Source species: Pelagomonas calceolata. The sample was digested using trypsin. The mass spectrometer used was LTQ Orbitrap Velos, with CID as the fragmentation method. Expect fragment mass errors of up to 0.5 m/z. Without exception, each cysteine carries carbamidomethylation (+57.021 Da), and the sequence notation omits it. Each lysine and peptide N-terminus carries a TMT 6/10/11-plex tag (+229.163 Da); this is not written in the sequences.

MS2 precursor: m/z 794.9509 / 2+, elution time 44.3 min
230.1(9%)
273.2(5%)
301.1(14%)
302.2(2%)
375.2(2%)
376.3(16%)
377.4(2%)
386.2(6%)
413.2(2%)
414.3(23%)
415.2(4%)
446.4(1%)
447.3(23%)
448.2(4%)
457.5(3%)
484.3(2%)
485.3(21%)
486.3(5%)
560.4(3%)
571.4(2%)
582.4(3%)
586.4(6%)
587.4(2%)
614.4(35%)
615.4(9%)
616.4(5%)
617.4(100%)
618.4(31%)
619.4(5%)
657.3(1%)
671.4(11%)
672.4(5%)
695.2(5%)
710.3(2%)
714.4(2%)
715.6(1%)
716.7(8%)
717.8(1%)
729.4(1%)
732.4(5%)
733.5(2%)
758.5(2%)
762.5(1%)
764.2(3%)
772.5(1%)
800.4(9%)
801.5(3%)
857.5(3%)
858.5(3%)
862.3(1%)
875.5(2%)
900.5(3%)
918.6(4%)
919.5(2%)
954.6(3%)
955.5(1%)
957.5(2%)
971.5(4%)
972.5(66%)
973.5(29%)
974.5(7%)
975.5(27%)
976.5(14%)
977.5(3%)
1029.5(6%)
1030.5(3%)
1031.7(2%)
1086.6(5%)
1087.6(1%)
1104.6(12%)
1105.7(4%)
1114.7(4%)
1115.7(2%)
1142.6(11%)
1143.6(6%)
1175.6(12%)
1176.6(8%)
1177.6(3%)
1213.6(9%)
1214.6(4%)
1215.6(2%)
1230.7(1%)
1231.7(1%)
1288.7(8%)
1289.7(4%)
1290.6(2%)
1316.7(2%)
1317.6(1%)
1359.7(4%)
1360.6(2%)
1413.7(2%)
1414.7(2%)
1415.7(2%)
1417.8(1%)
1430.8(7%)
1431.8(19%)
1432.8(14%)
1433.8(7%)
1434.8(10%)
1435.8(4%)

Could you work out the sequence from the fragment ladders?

The precursor has m/z 794.9509 and charge 2+, which gives a neutral mass of 1587.887 Da.

y ions in order from the C-terminus, measured from water plus a proton (19.018):
y1 376.3: +357.3 = K(+229.16)
y2 447.3: +71.0 = A
y3 560.4: +113.1 = L/I
y4 617.4: +57.0 = G
y5 732.4: +115.0 = D
y ion 918.6: +186.2 = a gap that fits W, or A + D, or E + G, or S + V (order open)
y ion 975.5: +56.9 = G
y ion 1104.6: +129.1 = E
y ion 1175.6: +71.0 = A
y ion 1288.7: +113.1 = L/I
Between the last y ion and the whole peptide (MH+): 300.2 = A with the terminal +229.16

The b ladder begins at 1.007 (a proton) and is read from the N-terminus:
b1 301.1: +300.1 = A with the terminal +229.16
b2 414.3: +113.2 = L/I
b3 485.3: +71.0 = A
b4 614.4: +129.1 = E
b5 671.4: +57.0 = G
b6 800.4: +129.0 = E
b7 857.5: +57.1 = G
b8 972.5: +115.0 = D
b9 1029.5: +57.0 = G
b10 1142.6: +113.1 = L/I
b11 1213.6: +71.0 = A
From: last b ion; to: whole peptide (MH+ - H2O); difference: 357.3 = K(+229.16)

For the matched peptide, ALAEGEGDGIAK, the calculated mass is 1587.887 Da. The mass differences alone cannot distinguish L from I.

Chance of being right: 99%
Annotated peaks:
- y4, 617.4
- b8, 972.5
- b4, 614.4
- y4 M+1, 618.4
- b8 M+1, 973.5
- y8, 975.5
- b2, 414.3
- y2, 447.3
- b3, 485.3
- y1, 376.3
- b1, 301.1
- y8 M+1, 976.5
- y10, 1175.6
- y9, 1104.6
- b10, 1142.6
- b5, 671.4
- b6, 800.4
- b11, 1213.6
- b4 M+1, 615.4
- y10 M+1, 1176.6
- y11, 1288.7
- a4, 586.4
- b9, 1029.5
- b10 M+1, 1143.6
- a1, 273.2
- y5, 732.4
- y9-18, 1086.6
- b3 M+1, 486.3
- b5 M+1, 672.4
- y9 M+1, 1105.7
- y11 M+1, 1289.7
- b2 M+1, 415.2
- y7, 918.6
- y2 M+1, 448.2
- b11 M+1, 1214.6
- b7, 857.5
- b8-18, 954.6
- b6 M+1, 801.5
- a3, 457.5
- b9 M+1, 1030.5
- y7-18, 900.5
- y3, 560.4
- y1 M+1, 377.4
- y8-18, 957.5
- y5 M+1, 733.5
- y7 M+1, 919.5
- b8-18 M+1, 955.5